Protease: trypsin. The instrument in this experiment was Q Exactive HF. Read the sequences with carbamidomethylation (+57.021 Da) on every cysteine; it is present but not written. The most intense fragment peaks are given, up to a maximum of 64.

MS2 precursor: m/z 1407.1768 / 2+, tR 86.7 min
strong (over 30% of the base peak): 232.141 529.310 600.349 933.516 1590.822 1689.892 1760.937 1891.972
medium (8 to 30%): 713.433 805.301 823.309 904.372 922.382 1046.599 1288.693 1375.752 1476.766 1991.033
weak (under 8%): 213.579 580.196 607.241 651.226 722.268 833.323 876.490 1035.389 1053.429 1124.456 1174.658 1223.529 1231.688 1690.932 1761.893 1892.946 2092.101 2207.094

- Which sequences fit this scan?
  AAYDDADTVMAVNTSGGQIGYLAPTVGR (99%)

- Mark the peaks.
  232.141	y2
529.310	y5
600.349	y6
713.433	y7
876.490	y8
933.516	y9
1046.599	y10
1174.658	y11
1231.688	y12
1288.693	y13
1375.752	y14
1476.766	y15
1590.822	y16
1689.892	y17
1760.937	y18
1891.972	y19
1991.033	y20
2092.101	y21
2207.094	y22
607.241	b6
722.268	b7
823.309	b8
922.382	b9
1053.429	b10
1124.456	b11
1223.529	b12
805.301	b8-H2O
904.372	b9-H2O

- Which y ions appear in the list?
  y2, y5, y6, y7, y8, y9, y10, y11, y12, y13, y14, y15, y16, y17, y18, y19, y20, y21 and y22.

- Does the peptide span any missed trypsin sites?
  It has none.